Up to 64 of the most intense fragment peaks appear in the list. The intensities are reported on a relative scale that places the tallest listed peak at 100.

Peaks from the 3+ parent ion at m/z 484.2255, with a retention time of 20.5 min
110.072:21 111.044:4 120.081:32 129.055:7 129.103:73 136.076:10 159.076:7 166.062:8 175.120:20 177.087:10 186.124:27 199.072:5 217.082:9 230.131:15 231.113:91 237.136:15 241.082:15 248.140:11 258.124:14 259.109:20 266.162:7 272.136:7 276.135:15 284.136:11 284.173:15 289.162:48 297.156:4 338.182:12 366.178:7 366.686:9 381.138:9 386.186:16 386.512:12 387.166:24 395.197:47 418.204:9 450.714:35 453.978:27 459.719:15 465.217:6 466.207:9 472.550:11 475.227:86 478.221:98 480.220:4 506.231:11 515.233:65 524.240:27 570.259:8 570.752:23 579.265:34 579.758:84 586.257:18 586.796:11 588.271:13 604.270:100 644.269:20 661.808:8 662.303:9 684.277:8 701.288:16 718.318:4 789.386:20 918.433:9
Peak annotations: y1 175.120, y2 289.162, y3 418.204, y4 475.227, y5 604.270, y6²⁺ 366.686, y7 789.386, y7²⁺ 395.197, y8 918.433, y8²⁺ 459.719, y9²⁺ 524.240, y10²⁺ 588.271, y11²⁺ 661.808, b2 276.135, y2-NH3 272.136, y5-H2O 586.257, y8-H2O²⁺ 450.714, y10-H2O²⁺ 579.265, y10-NH3²⁺ 579.758, b2-H2O 258.124, b2-NH3 259.109, b3-H2O 386.186, b3-NH3 387.166, b5-H2O 644.269, b6-H2O 701.288, a2 248.140, precursor-H2O³⁺ 478.221, int(GK) 186.124, immonium F 120.081, y11²⁺ 13C 662.303
Peptide call: QFQEEGKEGENR
Confidence: firm
Mods: none
Chemical formula: C59H91N19O24
Monoisotopic mass: 1449.6484 Da
Mass error: +4.3 ppm
Share of listed intensity explained: 62%
Backbone bonds with an ion: 11 of 11
Source protein: Actin-related protein 2/3 complex subunit 2 (ARPC2, O15144)
Protein positions: 130-141
Organism: Homo sapiens
Order not shown by the fragments: none

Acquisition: Organism(s): Homo sapiens. Fragment ions were generated by HCD.